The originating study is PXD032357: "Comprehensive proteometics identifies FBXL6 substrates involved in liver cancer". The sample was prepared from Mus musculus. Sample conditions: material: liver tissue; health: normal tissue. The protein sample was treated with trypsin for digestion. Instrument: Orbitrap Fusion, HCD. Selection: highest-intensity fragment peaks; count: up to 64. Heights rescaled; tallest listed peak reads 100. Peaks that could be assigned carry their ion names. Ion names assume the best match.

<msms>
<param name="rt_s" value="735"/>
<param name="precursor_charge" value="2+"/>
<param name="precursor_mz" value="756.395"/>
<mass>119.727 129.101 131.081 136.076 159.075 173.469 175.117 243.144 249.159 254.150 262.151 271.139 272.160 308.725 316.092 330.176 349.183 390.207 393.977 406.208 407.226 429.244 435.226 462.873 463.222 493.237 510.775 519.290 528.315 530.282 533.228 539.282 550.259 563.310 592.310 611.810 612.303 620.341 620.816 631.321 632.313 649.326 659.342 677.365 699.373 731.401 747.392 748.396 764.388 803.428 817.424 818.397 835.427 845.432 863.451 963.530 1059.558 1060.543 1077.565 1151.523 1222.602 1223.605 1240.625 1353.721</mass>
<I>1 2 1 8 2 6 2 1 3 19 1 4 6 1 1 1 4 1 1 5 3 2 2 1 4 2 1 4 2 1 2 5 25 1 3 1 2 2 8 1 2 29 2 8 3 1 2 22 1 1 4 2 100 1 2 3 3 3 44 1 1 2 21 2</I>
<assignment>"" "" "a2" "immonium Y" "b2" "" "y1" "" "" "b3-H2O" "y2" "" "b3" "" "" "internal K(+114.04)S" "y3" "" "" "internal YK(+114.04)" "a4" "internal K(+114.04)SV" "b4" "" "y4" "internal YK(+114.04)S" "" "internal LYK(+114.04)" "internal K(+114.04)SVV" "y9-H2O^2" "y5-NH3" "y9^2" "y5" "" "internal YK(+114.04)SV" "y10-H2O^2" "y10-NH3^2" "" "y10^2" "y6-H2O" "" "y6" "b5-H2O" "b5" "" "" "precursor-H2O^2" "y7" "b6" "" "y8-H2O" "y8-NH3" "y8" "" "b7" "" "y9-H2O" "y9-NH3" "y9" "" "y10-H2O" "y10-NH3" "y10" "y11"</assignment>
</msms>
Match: ASLYK(+114.04)SVVSNSSR
ID confidence: 99%
Formula: C63H106N20O23
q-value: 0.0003
Source protein: Flavin-containing monooxygenase 1 (Fmo1, P50285)
Measured neutral mass: 1510.775 Da
Order taken from the database: A1-S2